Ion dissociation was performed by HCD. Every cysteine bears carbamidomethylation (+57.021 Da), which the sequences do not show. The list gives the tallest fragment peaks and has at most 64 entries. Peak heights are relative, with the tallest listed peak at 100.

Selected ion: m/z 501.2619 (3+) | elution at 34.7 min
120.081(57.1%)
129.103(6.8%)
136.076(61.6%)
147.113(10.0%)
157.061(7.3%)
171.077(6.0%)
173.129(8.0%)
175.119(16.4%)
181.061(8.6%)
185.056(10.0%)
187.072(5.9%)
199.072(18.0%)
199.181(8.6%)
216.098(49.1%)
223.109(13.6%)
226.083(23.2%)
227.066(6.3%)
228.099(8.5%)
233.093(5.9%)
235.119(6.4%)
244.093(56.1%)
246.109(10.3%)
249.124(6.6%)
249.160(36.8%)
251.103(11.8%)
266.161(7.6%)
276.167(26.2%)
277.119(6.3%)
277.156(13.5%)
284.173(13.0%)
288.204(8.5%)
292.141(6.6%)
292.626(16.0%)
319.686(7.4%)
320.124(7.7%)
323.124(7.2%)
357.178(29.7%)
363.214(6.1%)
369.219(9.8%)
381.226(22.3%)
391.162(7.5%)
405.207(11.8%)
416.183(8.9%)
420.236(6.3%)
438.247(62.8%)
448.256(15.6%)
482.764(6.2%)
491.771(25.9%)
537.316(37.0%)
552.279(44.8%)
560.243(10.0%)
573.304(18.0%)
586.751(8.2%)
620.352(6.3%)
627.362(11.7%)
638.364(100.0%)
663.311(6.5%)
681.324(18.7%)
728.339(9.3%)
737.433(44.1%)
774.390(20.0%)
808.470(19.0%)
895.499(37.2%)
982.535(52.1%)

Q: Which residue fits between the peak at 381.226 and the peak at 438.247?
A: The two peaks differ by 57.021; this matches glycine (G), residue mass 57.021.

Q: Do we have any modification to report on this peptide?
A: No, none to report.

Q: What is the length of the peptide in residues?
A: 14 residues.

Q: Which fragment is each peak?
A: 147.113: y1 | 284.173: y2 | 381.226: y3 | 438.247: y4 | 537.316: y5 | 638.364: y6 | 319.686: y6²⁺ | 737.433: y7 | 369.219: y7²⁺ | 808.470: y8 | 895.499: y9 | 448.256: y9²⁺ | 982.535: y10 | 491.771: y10²⁺ | 573.304: y11²⁺ | 244.093: b2 | 357.178: b3 | 129.103: y1-H2O | 266.161: y2-H2O | 363.214: y3-H2O | 420.236: y4-H2O | 620.352: y6-H2O | 482.764: y10-H2O²⁺ | 226.083: b2-H2O | 227.066: b2-NH3 | 216.098: a2 | 223.109: int(YS-CO) | 228.099: int(SSA-H2O) | 233.093: int(YS-H2O) | 235.119: int(PH) | 246.109: int(SSA) | 249.160: int(LY-CO) | 251.103: int(YS) | 277.156: int(LY) | 292.141: int(GPH) | 136.076: imm(Y)

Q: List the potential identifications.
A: NELYSSAVTVGPHK, 99%

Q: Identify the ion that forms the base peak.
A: You are looking at y6 at m/z 638.364, which corresponds to the last 6 residues (TVGPHK), charge 1+.

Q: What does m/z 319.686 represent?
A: m/z: 319.686 | Ion: y6²⁺ | Description: the last 6 residues (TVGPHK), charge 2+

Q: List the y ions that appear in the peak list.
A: y1, y2, y3, y4, y5, y6, y7, y8, y9, y10 and y11.

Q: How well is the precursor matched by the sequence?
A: The theoretical value, m/z 501.2597, yields a relative error of +4.4 ppm.